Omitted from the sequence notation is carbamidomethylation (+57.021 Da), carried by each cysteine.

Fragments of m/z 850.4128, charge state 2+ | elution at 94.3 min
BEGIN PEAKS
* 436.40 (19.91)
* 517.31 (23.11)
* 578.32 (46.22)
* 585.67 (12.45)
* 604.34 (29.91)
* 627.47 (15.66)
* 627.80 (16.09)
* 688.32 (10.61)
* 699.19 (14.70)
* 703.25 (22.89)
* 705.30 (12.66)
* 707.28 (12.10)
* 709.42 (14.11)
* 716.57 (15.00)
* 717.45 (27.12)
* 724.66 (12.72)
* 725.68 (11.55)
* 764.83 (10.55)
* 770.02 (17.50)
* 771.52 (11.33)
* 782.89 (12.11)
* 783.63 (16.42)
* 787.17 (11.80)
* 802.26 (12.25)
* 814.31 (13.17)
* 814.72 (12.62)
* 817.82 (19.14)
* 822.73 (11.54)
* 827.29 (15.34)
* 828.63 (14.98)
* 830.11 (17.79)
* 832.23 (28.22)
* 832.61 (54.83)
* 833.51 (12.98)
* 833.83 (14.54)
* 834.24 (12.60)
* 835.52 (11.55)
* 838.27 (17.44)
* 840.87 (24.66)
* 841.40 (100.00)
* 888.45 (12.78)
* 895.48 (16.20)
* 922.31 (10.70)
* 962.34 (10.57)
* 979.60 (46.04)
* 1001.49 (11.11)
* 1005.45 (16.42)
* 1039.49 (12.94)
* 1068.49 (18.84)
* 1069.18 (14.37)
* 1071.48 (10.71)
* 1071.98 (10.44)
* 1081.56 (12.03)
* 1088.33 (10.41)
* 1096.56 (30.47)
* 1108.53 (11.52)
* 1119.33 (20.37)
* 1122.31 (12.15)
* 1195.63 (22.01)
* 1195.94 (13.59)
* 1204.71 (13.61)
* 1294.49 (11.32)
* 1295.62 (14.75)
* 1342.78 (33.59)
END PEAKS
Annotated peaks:
y4+ 517.31
y5+ +S 604.34
y6+ +L 717.45
y7+ +D 832.61
y8+ +F 979.60
y9+ +E 1108.53
y10+ +S 1195.63
y11+ +F 1342.78
y13++ +AQ 771.52
b10+ 1096.56
b7-H2O+ 703.25
precursor-H2O++ 841.40
y7+ isotope 833.51
Candidate: TGAQFSEFDLSTQLR
P(correct): 99%
Formula: C74H114N20O26 | Intensity explained: 36% | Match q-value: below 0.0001 | Source protein: WW domain-containing protein (AB1Y20_010641, A0AB34IQ99) | Position in protein: 315-329 | Stretches of unproven order: T1-G2, A3-Q4, T12-R15

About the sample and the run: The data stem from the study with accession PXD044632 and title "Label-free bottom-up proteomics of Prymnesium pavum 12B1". Biological source: Prymnesium parvum. Conditions of this sample: strain: 12B1; material: lyophilized cell pellet; extract: tryptic peptides (urea/SDS lysate). Digestion: trypsin. Mass spectrometer: Orbitrap Fusion. Fragmentation method: CID. Expect fragment mass errors of up to 0.5 m/z.